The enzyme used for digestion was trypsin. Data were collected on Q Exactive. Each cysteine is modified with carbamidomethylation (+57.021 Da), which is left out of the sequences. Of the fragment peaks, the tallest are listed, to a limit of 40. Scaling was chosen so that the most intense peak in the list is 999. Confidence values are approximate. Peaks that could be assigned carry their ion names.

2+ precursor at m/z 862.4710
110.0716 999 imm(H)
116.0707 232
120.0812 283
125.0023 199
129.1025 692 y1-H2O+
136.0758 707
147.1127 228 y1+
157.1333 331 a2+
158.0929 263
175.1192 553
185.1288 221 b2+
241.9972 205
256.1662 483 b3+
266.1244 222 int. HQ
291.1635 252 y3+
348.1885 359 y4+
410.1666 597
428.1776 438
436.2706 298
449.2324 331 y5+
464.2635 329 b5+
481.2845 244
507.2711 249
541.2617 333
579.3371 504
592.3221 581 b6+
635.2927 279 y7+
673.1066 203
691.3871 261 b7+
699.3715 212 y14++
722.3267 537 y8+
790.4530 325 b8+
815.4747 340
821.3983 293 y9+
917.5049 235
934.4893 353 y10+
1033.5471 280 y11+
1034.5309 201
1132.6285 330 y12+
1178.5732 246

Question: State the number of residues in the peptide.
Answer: Its length is 18 residues.

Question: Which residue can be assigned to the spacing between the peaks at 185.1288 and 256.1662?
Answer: The gap comes to 71.0374. The residue that fits is alanine (A), residue mass 71.0371.

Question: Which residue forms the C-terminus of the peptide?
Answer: Lysine, K.

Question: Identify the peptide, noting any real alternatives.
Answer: AIAAHQVVIVSGETGSGK, probability 0.99

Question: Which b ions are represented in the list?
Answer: b2, b3, b5, b6, b7 and b8.